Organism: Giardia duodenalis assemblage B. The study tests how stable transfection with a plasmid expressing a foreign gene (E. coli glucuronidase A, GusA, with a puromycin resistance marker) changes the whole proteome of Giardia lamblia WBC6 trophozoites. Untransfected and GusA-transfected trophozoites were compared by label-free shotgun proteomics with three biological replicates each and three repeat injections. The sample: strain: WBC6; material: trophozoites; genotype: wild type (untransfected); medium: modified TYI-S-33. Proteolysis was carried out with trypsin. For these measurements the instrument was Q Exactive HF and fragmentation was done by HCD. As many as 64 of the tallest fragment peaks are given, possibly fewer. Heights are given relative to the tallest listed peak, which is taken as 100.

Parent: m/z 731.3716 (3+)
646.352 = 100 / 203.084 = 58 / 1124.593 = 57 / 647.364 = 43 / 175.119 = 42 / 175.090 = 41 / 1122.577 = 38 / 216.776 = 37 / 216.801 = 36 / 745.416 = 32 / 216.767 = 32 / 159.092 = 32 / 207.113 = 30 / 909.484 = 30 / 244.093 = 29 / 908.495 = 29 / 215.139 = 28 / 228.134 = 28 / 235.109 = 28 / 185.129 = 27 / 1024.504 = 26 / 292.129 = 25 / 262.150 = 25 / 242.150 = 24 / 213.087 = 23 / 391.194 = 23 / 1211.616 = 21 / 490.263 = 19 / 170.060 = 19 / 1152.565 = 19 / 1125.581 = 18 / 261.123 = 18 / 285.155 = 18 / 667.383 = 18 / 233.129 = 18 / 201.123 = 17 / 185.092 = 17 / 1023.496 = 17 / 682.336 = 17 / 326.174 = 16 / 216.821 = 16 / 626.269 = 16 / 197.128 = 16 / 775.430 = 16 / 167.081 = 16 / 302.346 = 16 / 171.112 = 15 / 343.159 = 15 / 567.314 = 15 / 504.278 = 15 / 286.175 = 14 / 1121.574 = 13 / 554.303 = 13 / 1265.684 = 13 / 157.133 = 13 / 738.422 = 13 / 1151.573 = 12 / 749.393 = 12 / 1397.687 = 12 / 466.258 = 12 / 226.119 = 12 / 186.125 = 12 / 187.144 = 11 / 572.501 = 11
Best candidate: SFGLNYLWSPSMAALIEHR (prob. 0.99)
PTMs: none
Error: +2.1 ppm
Intensity explained: 19%
Backbone bonds with an ion: 9 of 18
Measured neutral mass: 2191.093 Da
Residues the ladder does not order: S1-F2, L4-L7, P10-A13, I16-H18
Marked peaks:
* 159.092 = imm. W
* 175.119 = y1
* 207.113 = a2
* 235.109 = b2
* 292.129 = b3
* 554.303 = y4
* 667.383 = y5
* 738.422 = y6
* 1124.593 = y10
* 1211.616 = y11
* 1397.687 = y12